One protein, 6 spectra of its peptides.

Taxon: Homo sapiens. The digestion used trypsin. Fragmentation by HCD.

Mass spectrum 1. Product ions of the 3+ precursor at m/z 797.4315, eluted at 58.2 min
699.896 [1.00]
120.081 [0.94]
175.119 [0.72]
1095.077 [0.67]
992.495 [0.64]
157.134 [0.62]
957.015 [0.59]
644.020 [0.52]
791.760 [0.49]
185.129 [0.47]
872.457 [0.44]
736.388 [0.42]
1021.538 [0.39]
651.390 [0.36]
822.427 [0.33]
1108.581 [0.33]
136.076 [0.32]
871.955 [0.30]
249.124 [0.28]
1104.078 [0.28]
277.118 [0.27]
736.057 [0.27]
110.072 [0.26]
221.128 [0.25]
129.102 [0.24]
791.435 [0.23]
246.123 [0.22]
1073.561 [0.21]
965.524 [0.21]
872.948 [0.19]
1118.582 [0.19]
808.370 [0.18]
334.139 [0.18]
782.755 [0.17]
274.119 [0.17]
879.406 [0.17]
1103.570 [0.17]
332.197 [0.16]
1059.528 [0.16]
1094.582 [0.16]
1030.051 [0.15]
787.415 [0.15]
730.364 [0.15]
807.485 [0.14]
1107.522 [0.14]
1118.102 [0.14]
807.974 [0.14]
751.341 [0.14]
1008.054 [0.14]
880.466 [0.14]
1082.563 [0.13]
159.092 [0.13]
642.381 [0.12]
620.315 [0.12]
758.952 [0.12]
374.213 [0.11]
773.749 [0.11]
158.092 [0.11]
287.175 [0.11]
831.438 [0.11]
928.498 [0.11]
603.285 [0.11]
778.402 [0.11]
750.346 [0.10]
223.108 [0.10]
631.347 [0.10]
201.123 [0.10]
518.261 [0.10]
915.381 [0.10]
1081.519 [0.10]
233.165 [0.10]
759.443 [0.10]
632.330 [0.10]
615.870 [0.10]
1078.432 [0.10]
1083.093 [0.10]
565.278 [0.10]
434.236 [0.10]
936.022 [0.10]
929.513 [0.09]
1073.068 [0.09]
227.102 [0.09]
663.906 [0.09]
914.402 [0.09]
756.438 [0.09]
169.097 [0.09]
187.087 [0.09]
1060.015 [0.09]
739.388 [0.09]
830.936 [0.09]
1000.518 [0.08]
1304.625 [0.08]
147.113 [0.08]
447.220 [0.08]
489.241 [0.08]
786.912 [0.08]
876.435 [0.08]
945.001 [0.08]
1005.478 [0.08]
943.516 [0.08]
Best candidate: ALFEGLVAIGRRDLAGWSTMAR (99%)
Assigned peaks:
120.081: Imm-F
157.134: a_2+
158.092: y_1-NH3+
159.092: Imm-W
175.119: y_1+
185.129: b_2+
246.123: WS-CO internal
249.124: FE-CO internal
274.119: WS internal
277.118: FE internal
332.197: b_3+
334.139: FEG internal
447.220: LFEG internal
518.261: b_5+
565.278: y_5+
631.347: b_6+
642.381: b_12++
699.896: b_13++
730.364: y_13-NH3++
736.057: y_20+++
736.388: y_20+++ 13C
756.438: b_14++
773.749: y_21+++
786.912: y_14-NH3++
791.435: p-H2O+++
791.760: p-NH3+++
808.370: y_7+
822.427: y_15-NH3++
830.936: y_15++
831.438: y_15++ 13C
871.955: y_16-NH3++
872.457: y_16-NH3++ 13C
879.406: y_8+
880.466: y_16++
928.498: y_17-NH3++
957.015: b_18++
965.524: y_18++
992.495: y_9+
1021.538: y_19-NH3++
1030.051: y_19++
1073.068: b_20++
1073.561: b_20++ 13C
1094.582: y_20-H2O++
1095.077: y_20-NH3++
1103.570: y_20++
1104.078: y_20++ 13C
1107.522: y_10+
1108.581: b_21++

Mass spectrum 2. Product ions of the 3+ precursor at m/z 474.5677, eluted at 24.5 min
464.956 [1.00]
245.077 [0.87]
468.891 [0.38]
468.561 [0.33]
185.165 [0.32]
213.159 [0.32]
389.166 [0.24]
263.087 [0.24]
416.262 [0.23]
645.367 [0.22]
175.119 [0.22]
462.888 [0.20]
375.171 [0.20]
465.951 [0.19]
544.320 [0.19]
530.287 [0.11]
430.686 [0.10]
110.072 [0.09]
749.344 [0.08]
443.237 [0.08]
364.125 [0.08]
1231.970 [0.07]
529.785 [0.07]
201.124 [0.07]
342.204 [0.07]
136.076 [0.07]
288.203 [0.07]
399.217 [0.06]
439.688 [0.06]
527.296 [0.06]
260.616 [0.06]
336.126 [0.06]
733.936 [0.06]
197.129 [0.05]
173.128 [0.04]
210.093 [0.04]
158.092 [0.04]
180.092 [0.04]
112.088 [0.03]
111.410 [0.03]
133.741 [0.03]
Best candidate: (pyro)-QDHRQETQQLR (99%)
Assigned peaks:
110.072: Imm-H
112.088: Imm-R-NH3
158.092: y_1-NH3+
175.119: y_1+
260.616: b_4++
288.203: y_2+
336.126: a_3+
364.125: b_3+
389.166: b_6++
399.217: y_9+++
416.262: y_3+
430.686: b_7-H2O++
439.688: b_7++
468.561: p-H2O+++
468.891: p-NH3+++
527.296: y_4-NH3+
529.785: y_8++
544.320: y_4+
645.367: y_5+

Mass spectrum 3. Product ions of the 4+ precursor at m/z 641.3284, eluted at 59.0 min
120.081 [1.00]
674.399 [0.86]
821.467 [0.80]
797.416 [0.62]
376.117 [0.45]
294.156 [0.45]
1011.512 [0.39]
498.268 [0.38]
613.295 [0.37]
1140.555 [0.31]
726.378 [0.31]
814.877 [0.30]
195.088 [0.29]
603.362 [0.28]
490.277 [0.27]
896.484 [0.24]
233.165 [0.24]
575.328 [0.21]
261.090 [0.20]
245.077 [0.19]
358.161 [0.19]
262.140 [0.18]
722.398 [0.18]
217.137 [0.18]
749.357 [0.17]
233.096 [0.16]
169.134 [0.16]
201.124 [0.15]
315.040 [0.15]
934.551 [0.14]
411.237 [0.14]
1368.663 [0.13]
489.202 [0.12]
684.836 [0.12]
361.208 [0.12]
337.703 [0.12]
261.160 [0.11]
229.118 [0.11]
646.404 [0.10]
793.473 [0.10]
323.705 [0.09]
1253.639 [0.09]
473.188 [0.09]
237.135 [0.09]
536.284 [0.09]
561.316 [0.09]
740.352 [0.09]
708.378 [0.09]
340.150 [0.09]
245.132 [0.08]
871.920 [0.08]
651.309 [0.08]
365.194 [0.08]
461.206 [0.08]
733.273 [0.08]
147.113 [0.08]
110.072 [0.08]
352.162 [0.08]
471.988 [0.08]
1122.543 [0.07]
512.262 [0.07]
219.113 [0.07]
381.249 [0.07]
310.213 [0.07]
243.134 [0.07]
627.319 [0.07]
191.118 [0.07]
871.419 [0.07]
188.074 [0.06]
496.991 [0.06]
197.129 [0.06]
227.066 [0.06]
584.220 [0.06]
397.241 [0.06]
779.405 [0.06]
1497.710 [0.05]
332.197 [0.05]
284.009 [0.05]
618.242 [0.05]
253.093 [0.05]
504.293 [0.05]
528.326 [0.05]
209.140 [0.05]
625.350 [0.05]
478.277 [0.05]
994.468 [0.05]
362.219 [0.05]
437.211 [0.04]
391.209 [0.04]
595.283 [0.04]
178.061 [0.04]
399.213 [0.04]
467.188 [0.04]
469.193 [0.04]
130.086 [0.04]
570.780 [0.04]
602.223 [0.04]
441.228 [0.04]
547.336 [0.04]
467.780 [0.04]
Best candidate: GHVPVLAFIMEDLEDVALDHVDK (99%)
Assigned peaks:
110.072: Imm-H
120.081: Imm-F
130.086: y_1-NH3+
147.113: y_1+
169.134: VP-CO internal
191.118: AF-CO internal
195.088: b_2+
197.129: VP internal
201.124: DL-CO internal
209.140: HV-CO internal
217.137: IM-CO internal
219.113: AF internal
227.066: ED-H2O internal
229.118: DL internal
233.096: ME-CO internal
233.165: FI-CO internal
237.135: HV internal
243.134: LE internal
245.077: ED internal
245.132: IM internal
253.093: DH internal
261.090: ME internal
261.160: FI internal
262.140: y_2+
294.156: b_3+
310.213: PVL internal
332.197: LAF internal
337.703: b_7++
340.150: EDL-H2O internal
352.162: DHV internal
358.161: EDL internal
361.208: y_3+
376.117: MED internal
381.249: PVLA internal
391.209: b_4+
399.213: y_7++
411.237: b_8++
467.188: DHVD internal
467.780: b_9++
473.188: DLED internal
489.202: IMED internal
490.277: b_5+
498.268: y_4+
570.780: y_10++
595.283: y_5-H2O+
603.362: b_6+
613.295: y_5+
627.319: y_11++
646.404: a_7+
674.399: b_7+
684.836: y_12++
726.378: y_6+
740.352: y_13-H2O++
749.357: y_13++
779.405: y_7-H2O+
793.473: a_8+
797.416: y_7+
814.877: y_14++
821.467: b_8+
871.419: y_15++
871.920: y_15++ 13C
896.484: y_8+
934.551: b_9+
1011.512: y_9+
1122.543: y_10-H2O+
1140.555: y_10+
1253.639: y_11+
1368.663: y_12+
1497.710: y_13+

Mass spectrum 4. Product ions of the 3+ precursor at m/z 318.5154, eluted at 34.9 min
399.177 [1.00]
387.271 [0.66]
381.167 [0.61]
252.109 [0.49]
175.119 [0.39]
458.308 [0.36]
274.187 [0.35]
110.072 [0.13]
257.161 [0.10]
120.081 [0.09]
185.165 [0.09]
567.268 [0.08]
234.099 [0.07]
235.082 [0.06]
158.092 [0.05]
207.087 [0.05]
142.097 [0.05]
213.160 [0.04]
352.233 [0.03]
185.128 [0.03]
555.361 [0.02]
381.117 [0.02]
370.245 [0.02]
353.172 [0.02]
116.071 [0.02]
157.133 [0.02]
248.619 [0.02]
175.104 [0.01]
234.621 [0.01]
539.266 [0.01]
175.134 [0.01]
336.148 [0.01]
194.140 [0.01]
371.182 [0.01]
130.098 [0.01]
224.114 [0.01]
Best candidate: HNFPALVR (99%)
Assigned peaks:
110.072: Imm-H
120.081: Imm-F
157.133: AL-CO internal
158.092: y_1-NH3+
175.119: y_1+
185.128: AL internal
185.165: LV-CO internal
194.140: y_3++
213.160: LV internal
224.114: a_2+
234.099: b_2-H2O+
235.082: b_2-NH3+
248.619: b_4++
252.109: b_2+
257.161: y_2-NH3+
274.187: y_2+
370.245: y_3-NH3+
371.182: a_3+
381.167: b_3-H2O+
387.271: y_3+
399.177: b_3+
458.308: y_4+
555.361: y_5+
567.268: b_5+

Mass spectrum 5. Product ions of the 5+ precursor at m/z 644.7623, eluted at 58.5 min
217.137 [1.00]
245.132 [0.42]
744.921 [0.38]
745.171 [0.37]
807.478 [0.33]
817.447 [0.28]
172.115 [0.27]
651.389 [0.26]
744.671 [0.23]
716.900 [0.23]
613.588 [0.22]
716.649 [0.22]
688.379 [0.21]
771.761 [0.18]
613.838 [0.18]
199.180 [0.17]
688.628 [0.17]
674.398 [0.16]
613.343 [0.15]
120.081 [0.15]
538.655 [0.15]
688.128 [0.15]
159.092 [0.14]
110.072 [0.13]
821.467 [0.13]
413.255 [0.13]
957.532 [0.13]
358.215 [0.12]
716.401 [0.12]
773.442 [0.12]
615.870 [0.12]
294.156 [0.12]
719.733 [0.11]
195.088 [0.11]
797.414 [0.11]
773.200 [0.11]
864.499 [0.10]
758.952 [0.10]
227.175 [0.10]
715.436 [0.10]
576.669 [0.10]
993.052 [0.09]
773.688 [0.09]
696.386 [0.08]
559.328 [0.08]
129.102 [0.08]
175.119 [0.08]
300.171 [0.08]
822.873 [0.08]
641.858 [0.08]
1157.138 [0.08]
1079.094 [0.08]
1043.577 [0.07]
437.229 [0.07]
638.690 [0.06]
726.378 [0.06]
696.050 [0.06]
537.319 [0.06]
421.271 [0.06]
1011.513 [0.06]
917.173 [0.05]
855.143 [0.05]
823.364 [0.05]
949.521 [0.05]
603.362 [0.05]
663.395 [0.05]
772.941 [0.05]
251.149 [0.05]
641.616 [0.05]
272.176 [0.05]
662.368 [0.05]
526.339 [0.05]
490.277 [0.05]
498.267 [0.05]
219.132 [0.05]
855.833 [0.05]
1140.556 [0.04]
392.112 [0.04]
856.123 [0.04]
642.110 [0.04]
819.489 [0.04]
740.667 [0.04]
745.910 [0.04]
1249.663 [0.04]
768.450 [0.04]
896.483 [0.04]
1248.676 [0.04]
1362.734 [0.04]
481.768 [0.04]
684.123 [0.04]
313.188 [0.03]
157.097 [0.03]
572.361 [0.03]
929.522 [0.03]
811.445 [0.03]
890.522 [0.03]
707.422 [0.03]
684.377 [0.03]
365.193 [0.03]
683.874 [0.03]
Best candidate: MLLIWLHGVATAGENPSKALFEGLVAIGRR (99%)
Assigned peaks:
110.072: Imm-H
120.081: Imm-F
129.102: GV-CO internal
157.097: GV internal
159.092: Imm-W
175.119: y_1+
195.088: HG internal
199.180: LL-CO internal
217.137: a_2+
227.175: LL internal
245.132: b_2+
251.149: LH internal
272.176: IW-CO internal
294.156: HGV internal
300.171: IW internal
313.188: PSK internal
358.215: b_3+
365.193: HGVA internal
413.255: LIW internal
421.271: y_8++
437.229: WLH internal
526.339: LLIW internal
538.655: y_15+++
559.328: y_10++
572.361: y_5+
576.669: y_16+++
615.870: y_11++
638.690: y_18+++
651.389: y_12++
662.368: y_19+++
696.050: y_20+++
696.386: y_20+++ 13C
715.436: y_13++
719.733: y_21+++
758.952: y_14++
771.761: y_23+++
807.478: y_15++
817.447: y_24+++
855.143: y_25+++
864.499: y_16++
917.173: y_26+++
957.532: y_18++
993.052: y_19++
1043.577: y_20++
1079.094: y_21++
1157.138: y_23++

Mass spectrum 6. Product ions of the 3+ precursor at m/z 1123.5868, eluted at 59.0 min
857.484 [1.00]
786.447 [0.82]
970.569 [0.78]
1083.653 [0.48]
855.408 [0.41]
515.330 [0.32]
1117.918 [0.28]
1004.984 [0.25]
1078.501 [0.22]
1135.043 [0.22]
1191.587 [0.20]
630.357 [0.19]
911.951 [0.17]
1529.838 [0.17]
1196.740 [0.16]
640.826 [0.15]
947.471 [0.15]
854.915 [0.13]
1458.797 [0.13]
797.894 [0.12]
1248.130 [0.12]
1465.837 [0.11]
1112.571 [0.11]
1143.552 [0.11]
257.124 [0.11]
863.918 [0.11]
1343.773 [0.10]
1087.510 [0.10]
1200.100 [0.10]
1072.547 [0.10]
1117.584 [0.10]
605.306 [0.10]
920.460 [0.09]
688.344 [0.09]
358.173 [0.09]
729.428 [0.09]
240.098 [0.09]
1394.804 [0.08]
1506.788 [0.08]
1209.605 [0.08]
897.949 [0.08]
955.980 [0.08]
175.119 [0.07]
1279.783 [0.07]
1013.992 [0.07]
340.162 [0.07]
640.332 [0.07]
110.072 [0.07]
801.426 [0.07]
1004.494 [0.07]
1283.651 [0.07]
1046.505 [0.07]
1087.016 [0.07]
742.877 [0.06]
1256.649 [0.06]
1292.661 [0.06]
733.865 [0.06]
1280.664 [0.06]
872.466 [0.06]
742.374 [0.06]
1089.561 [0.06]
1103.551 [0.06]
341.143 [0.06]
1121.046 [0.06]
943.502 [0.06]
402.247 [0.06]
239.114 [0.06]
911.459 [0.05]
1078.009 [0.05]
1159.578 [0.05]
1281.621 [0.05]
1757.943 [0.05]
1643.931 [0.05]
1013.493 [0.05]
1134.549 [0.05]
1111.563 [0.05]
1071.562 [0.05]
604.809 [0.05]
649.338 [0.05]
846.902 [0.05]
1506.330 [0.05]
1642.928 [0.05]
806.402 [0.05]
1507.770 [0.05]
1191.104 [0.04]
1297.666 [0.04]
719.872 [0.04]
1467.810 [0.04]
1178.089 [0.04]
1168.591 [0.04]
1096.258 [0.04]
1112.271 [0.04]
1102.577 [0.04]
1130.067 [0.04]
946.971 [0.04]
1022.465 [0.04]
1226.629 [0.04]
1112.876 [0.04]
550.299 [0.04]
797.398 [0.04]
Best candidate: QQTPLHLAAEHAWQDIADM(ox)LLIAGVDLNLR (99%)
Assigned peaks:
110.072: Imm-H
175.119: y_1+
239.114: b_2-H2O+
240.098: b_2-NH3+
257.124: b_2+
340.162: b_3-H2O+
341.143: b_3-NH3+
358.173: b_3+
402.247: y_3+
515.330: y_4+
550.299: b_5-H2O+
604.809: b_11-H2O++
605.306: b_11-NH3++
630.357: y_5+
640.332: b_12-H2O++
640.826: b_12-NH3++
649.338: b_12++
688.344: b_6-NH3+
729.428: y_6+
733.865: b_13-NH3++
742.374: b_13++
742.877: b_13++ 13C
786.447: y_7+
797.398: b_14-H2O++
797.894: b_14-NH3++
801.426: b_7-NH3+
806.402: b_14++
854.915: b_15-H2O++
855.408: b_15-NH3++
857.484: y_8+
863.918: b_15++
872.466: b_8-NH3+
911.459: b_16-H2O++
911.951: b_16-NH3++
920.460: b_16++
943.502: y_17++
946.971: b_17-H2O++
947.471: b_17-NH3++
955.980: b_17++
970.569: y_9+
1004.494: b_18-H2O++
1004.984: b_18-NH3++
1013.493: b_18++
1013.992: b_18++ 13C
1071.562: b_10-H2O+
1072.547: b_10-NH3+
1078.009: b_19-H2O++
1078.501: b_19-NH3++
1083.653: y_10+
1087.016: b_19++
1087.510: b_19++ 13C
1089.561: b_10+
1117.584: p-H2O+++
1117.918: p-NH3+++
1134.549: b_20-H2O++
1135.043: b_20-NH3++
1143.552: b_20++
1191.587: b_21-NH3++
1196.740: y_11+
1200.100: b_21++
1209.605: b_11-NH3+
1226.629: b_11+
1248.130: b_22-NH3++
1283.651: b_23-NH3++
1297.666: b_12+
1343.773: y_12+
1394.804: y_13-CH4SO+
1458.797: y_13+
1465.837: y_14-CH4SO+
1529.838: y_14+
1642.928: y_15+
1643.931: y_15+ 13C
1757.943: y_16+

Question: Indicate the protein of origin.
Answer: Ankyrin repeat and death domain-containing protein 1A (ANKDD1A, Q495B1).

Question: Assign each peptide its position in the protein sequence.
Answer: GHVPVLAFIMEDLEDVALDHVDK (135-157), HNFPALVR (301-308), QQTPLHLAAEHAWQDIADMLLIAGVDLNLR (324-353), QDHRQETQQLR (402-412), MLLIWLHGVATAGENPSKALFEGLVAIGRR (462-491), ALFEGLVAIGRRDLAGWSTMAR (480-501).

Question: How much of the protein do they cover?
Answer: 21% coverage, from 112 of 522 residues.